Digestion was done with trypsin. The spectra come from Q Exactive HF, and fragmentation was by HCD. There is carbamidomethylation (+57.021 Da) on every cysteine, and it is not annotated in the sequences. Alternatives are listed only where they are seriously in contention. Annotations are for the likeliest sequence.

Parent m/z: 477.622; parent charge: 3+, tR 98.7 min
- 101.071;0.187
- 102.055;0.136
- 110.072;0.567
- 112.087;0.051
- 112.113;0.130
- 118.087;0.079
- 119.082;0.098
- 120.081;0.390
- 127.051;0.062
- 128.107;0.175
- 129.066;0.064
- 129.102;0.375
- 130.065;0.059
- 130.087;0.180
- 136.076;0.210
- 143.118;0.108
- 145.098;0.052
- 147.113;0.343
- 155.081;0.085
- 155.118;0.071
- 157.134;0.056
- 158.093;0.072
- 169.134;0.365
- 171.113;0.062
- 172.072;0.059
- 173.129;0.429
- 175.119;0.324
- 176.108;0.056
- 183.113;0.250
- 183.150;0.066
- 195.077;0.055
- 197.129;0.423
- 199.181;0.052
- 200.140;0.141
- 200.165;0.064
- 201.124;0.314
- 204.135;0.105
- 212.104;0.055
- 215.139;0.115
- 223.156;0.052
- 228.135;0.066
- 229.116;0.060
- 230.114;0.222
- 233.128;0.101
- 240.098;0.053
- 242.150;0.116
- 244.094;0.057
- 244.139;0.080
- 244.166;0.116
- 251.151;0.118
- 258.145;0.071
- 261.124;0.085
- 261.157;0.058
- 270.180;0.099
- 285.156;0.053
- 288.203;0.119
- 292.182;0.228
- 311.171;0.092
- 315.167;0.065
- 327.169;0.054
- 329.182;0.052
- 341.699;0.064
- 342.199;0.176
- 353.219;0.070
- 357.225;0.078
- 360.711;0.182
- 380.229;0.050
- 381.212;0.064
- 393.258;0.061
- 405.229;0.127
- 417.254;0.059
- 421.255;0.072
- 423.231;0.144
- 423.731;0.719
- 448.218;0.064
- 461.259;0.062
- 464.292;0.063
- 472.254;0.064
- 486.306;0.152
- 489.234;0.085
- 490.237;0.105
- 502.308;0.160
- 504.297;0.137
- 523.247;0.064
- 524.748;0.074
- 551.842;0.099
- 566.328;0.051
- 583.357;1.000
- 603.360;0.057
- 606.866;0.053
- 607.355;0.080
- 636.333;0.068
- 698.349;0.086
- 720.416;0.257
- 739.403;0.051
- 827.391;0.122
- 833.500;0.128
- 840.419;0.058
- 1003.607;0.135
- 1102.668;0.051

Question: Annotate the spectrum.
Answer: 175.12 = y1, 288.20 = y2, 486.31 = y4, 583.36 = y5, 292.18 = y5^2, 720.42 = y6, 360.71 = y6^2, 833.50 = y7, 417.25 = y7^2, 1003.61 = y9, 502.31 = y9^2, 1102.67 = y10, 551.84 = y10^2, 201.12 = b2, 329.18 = b3, 158.09 = y1-17, 566.33 = y5-17, 606.87 = y11-18^2, 607.36 = y11-17^2, 183.11 = b2-18, 311.17 = b3-18, 173.13 = a2, 270.18 = int VGI, 285.16 = int QVG, 421.26 = int GIIH, 101.07 = immonium Q, 110.07 = immonium H, 112.09 = immonium R-17

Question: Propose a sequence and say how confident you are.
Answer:
1. VTQVGIIHPPTLR [0.99]

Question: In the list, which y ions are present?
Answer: y1, y2, y4, y5, y6, y7, y9 and y10.

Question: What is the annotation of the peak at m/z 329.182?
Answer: Assignment for m/z 329.182: b3, i.e. the first 3 residues (VTQ), charge 1+.

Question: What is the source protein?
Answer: NCAM (Neural cell adhesion molecule) homolog (ncam-1, Q8MQ86, Caenorhabditis elegans), residues 496 to 508.